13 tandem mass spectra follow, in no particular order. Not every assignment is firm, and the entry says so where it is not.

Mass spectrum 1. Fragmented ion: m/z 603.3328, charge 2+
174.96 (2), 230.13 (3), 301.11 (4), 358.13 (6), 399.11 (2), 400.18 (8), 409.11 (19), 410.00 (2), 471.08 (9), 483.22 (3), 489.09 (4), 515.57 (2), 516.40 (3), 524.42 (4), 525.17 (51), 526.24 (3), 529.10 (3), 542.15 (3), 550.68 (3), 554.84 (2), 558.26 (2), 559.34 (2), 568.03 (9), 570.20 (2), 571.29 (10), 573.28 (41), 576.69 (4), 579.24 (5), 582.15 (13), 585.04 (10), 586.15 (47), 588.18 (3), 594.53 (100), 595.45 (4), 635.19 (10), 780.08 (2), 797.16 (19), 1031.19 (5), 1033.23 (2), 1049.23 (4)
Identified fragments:
174.96 y_1
399.11 b_5(2+)
409.11 y_3
410.00 y_3 M+1
571.29 b_3
594.53 precursor-H2O(2+)
635.19 y_5
797.16 b_5
Match: [+229.1629]-GQRPESFR
P(correct): 0.85
Runners-up: none close

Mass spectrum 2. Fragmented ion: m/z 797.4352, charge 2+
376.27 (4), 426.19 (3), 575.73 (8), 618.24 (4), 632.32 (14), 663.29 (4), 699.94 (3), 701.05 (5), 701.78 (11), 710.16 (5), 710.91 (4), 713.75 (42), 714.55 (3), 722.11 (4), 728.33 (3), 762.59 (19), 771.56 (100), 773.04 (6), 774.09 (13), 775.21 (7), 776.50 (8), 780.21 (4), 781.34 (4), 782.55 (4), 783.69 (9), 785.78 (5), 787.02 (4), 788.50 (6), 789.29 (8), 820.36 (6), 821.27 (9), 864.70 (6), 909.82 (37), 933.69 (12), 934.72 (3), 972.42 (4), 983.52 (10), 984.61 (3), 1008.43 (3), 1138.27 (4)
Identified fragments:
788.50 precursor-H2O(2+)
789.29 precursor-NH3(2+)
820.36 y_7
Match: [+229.1629]-NIAMDVLNYVGR
P(correct): 0.60
Runners-up: none close

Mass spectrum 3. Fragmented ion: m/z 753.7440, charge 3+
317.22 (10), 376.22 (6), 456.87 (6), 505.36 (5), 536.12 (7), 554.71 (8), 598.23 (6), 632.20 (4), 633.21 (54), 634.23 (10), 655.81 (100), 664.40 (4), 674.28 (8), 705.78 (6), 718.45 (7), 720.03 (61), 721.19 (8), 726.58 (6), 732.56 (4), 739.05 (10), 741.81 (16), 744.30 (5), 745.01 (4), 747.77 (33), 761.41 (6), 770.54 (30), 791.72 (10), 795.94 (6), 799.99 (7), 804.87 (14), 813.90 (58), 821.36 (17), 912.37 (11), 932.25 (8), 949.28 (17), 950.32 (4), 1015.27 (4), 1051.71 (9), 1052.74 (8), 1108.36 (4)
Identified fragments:
317.22 y_3(2+)
376.22 y_1
456.87 b_6(2+)
505.36 b_7(2+)
536.12 y_2
554.71 b_8(2+)
598.23 b_9(2+)
633.21 y_3
634.23 y_3 M+1
655.81 b_10(2+)
674.28 y_10(2+)
720.03 b_11(2+)
747.77 precursor-H2O(3+)
761.41 b_12-H2O(2+)
770.54 b_12(2+)
804.87 b_13-H2O(2+)
813.90 b_13(2+)
821.36 y_5
912.37 b_6
932.25 y_6-NH3
949.28 y_6
950.32 y_6 M+1
Match: [+229.1629]-TRPSQLPVSDQTSPC[+57.0215]K[+229.1629]
P(correct): 0.99
Runners-up: none close

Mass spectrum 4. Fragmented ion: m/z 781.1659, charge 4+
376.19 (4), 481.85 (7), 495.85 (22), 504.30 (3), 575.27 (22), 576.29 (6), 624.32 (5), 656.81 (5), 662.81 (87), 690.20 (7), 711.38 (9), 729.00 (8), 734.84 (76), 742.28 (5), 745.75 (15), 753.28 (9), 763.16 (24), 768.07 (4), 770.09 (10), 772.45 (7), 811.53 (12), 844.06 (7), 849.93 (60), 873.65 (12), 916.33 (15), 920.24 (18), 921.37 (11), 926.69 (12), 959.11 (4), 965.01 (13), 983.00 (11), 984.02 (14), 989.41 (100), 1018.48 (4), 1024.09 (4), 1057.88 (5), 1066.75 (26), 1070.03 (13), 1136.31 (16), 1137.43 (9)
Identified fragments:
376.19 y_1
495.85 b_5(2+)
504.30 y_2
575.27 y_3
576.29 y_3 M+1
624.32 b_11(3+)
662.81 b_12(3+)
711.38 y_15(3+)
734.84 b_14(3+)
811.53 b_16(3+)
849.93 b_17(3+)
873.65 b_18(3+)
916.33 b_19(3+)
920.24 y_6
921.37 y_6 M+1
926.69 y_19(3+) or b_11-H2O(2+)
1066.75 y_15(2+)
1136.31 y_8
1137.43 y_8 M+1
Match: [+229.1629]-DSNSK[+229.1629]PPSNK[+229.1629]QDTDTEDAQK[+229.1629]
P(correct): 0.99
Runners-up: none close

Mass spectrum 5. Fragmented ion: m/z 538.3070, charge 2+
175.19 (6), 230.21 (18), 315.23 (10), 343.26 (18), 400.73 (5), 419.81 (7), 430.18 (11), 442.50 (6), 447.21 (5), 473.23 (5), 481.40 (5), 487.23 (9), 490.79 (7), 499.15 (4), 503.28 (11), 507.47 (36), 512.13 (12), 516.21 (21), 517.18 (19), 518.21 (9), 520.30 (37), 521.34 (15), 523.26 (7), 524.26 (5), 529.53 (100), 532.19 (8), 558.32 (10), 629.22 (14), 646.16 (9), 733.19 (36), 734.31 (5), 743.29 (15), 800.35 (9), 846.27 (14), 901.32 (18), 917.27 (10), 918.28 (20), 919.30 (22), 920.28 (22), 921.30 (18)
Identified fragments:
175.19 y_1
315.23 a_1
343.26 b_1
430.18 b_2
447.21 y_4
529.53 precursor-H2O(2+)
558.32 b_3
629.22 b_4
646.16 y_6
733.19 y_7
734.31 y_7 M+1
743.29 b_5
800.35 b_6
901.32 b_7
Match: [+229.1629]-LSQANGTR
P(correct): 0.99
Runners-up: none close

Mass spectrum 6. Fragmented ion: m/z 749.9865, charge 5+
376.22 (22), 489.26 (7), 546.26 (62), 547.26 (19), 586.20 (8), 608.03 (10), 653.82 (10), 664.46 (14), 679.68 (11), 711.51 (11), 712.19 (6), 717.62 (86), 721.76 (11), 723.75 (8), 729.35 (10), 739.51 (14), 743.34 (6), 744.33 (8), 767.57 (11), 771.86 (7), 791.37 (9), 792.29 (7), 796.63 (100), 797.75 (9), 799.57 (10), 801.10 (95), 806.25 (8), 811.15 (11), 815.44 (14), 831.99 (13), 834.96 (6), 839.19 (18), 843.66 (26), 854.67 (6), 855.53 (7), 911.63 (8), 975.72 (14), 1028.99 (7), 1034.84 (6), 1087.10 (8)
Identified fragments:
376.22 y_1
489.26 y_2
546.26 y_3
547.26 y_3 M+1
664.46 b_10(2+)
911.63 b_15(2+)
975.72 b_16(2+) or y_7
Match: [+229.1629]-FEGEPATHTQPGVQLQSNTYDLQESNVGLK[+229.1629]
P(correct): 0.90
Runners-up: none close

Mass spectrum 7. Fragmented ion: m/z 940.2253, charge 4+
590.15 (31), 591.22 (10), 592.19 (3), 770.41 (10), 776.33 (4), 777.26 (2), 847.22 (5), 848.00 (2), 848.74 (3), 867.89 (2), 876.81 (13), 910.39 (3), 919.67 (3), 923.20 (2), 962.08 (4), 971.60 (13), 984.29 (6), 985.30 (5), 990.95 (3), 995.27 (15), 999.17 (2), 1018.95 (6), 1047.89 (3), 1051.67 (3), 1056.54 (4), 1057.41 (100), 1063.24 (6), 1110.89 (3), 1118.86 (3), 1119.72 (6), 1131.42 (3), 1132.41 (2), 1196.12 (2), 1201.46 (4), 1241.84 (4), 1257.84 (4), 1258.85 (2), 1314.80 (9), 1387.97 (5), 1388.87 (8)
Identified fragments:
590.15 y_5
591.22 y_5 M+1
770.41 b_12(2+)
776.33 y_7
777.26 y_7 M+1
847.22 y_8
971.60 b_7 or b_23(3+)
984.29 y_9
985.30 y_9 M+1
1131.42 y_10
1132.41 y_10 M+1
Match: [+229.1629]-TVMPALEVAQLRPAC[+57.0215]EQIYNLFHAADPC[+57.0215]ASR
P(correct): 0.90
Runners-up: none close

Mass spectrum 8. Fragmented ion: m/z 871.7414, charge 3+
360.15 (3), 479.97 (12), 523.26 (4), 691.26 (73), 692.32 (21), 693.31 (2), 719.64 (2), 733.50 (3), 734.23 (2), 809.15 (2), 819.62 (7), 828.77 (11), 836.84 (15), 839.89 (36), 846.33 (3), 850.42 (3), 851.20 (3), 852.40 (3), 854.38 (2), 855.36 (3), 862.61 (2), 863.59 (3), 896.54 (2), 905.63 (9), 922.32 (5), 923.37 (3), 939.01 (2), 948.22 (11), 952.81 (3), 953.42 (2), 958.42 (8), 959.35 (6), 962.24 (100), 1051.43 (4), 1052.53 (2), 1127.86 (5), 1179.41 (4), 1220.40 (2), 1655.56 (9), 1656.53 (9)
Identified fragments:
479.97 y_9(2+)
691.26 y_6
692.32 y_6 M+1
828.77 b_13(2+)
846.33 y_16(2+)
896.54 b_15-H2O(2+)
905.63 b_15(2+)
922.32 b_6
923.37 b_6 M+1
952.81 b_16-H2O(2+)
958.42 y_9
959.35 y_9 M+1
962.24 b_16(2+)
1051.43 b_7
1052.53 b_7 M+1
1179.41 b_8
1655.56 b_13
1656.53 b_13 M+1
Match: [+229.1629]-ASYEEIEQGSC[+57.0215]GDPGIPAYGQR
P(correct): 0.90
Runners-up: none close

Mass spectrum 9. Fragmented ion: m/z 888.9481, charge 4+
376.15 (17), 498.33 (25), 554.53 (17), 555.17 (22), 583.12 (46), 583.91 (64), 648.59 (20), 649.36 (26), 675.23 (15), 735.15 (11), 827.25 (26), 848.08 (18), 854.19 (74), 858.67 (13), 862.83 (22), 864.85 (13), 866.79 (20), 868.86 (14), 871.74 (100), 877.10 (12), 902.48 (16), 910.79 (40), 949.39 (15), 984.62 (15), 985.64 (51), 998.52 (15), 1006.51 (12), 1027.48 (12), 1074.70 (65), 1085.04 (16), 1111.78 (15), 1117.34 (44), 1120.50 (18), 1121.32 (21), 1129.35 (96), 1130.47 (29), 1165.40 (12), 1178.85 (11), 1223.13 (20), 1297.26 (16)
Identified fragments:
498.33 b_6(2+)
735.15 b_4
1074.70 y_10
1129.35 y_19(2+)
1165.40 b_8
1223.13 y_21(2+)
Match: [+229.1629]-C[+57.0215]ANC[+57.0215]PYLGMPAFK[+229.1629]PGEQVLLSNSNLQDA
P(correct): 0.90
Runners-up: none close

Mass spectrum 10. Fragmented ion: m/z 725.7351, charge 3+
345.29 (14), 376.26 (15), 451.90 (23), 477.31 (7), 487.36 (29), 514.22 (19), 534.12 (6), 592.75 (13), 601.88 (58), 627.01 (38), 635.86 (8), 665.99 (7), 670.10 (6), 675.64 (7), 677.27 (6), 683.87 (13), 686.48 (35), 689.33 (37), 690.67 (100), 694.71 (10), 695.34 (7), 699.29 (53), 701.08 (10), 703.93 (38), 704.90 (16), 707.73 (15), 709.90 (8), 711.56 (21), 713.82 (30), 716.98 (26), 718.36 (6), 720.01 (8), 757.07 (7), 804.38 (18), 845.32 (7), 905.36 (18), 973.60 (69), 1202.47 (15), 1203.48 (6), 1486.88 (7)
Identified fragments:
345.29 y_4(2+)
376.26 y_1
451.90 b_8(2+)
487.36 b_3 or b_9(2+)
592.75 y_9-H2O(2+)
601.88 y_9(2+)
627.01 b_12-H2O(2+)
635.86 b_12(2+)
665.99 y_11(2+)
677.27 b_13-H2O(2+)
686.48 b_13(2+)
689.33 y_4
701.08 y_12(2+)
720.01 precursor-H2O(3+)
804.38 y_5
905.36 y_6
973.60 b_9
1202.47 y_9
1203.48 y_9 M+1
1486.88 b_14
Match: [+229.1629]-SGLSSLAGAPSLTDPESK[+229.1629]
P(correct): 0.99
Runners-up: none close

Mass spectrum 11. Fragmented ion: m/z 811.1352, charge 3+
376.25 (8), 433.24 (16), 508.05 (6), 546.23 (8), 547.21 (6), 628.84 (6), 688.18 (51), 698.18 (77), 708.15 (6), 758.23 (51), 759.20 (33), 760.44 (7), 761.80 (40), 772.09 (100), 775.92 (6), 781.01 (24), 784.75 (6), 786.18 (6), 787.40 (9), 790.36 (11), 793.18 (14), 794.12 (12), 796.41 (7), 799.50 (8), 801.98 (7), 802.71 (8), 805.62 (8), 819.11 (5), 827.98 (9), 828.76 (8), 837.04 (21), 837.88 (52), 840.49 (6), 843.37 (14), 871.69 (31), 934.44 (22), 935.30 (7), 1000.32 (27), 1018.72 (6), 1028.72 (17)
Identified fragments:
376.25 y_1
546.23 a_3
758.23 y_4
759.20 y_4 M+1
772.09 b_13-H2O(2+)
781.01 b_13(2+)
787.40 a_6
837.88 b_14(2+)
871.69 y_5
1018.72 y_6
1028.72 b_17(2+)
Match: [+229.1629]-SWAGAIQAQIGTFIPWVK[+229.1629]
P(correct): 0.60
Runners-up: none close

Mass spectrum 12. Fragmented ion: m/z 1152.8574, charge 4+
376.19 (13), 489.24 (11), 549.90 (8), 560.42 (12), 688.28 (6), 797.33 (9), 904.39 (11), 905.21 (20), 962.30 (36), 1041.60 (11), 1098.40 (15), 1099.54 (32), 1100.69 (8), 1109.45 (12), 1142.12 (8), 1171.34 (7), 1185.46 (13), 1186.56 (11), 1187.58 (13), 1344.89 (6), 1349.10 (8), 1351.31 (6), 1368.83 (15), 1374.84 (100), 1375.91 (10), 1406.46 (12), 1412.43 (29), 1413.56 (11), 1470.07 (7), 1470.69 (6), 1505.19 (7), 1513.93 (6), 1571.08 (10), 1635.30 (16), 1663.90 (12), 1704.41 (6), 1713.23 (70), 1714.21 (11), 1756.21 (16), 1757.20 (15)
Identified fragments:
376.19 y_1
489.24 y_2
549.90 y_8(2+)
560.42 y_3
688.28 y_4
797.33 b_12(2+)
904.39 b_14(2+)
962.30 b_15(2+)
1098.40 y_8
1185.46 y_9
1186.56 y_9 M+1
1349.10 b_22(2+)
1470.07 b_24(2+)
1470.69 y_12
1704.41 y_29(2+)
1756.21 b_30(2+)
Match: [+229.1629]-LTAHEPPLLYDLSQDPGENYNVLESIEGVSPEALQALK[+229.1629]
P(correct): 0.90
Runners-up: none close

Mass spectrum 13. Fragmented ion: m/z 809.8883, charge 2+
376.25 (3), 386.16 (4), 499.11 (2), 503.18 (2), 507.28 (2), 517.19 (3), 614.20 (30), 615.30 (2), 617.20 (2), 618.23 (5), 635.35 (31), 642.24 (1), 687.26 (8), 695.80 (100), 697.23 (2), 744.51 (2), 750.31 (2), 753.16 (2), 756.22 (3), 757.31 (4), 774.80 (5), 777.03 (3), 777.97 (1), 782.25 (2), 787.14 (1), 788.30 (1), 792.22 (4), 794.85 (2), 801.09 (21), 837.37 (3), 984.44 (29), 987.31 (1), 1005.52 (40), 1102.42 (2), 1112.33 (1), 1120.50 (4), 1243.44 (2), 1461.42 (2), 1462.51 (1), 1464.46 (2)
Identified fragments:
376.25 y_1
507.28 y_2
614.20 b_5
615.30 b_5 M+1
618.23 y_3-NH3
635.35 y_3
695.80 y_10(2+)
750.31 y_4
801.09 precursor-H2O(2+)
837.37 y_5
984.44 b_9
1005.52 y_7
1102.42 y_8-H2O
1120.50 y_8
1243.44 b_11
Match: [+42.0106]-ADNRDPASDQMK[+229.1629]
P(correct): 0.99
Runners-up: none close

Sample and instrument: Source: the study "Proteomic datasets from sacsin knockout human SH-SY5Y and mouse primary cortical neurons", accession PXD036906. Species of origin: Mus musculus. The enzyme used for digestion was trypsin. Fragmentation technique: CID. Fragment masses are of low resolution, good to about 0.5 m/z.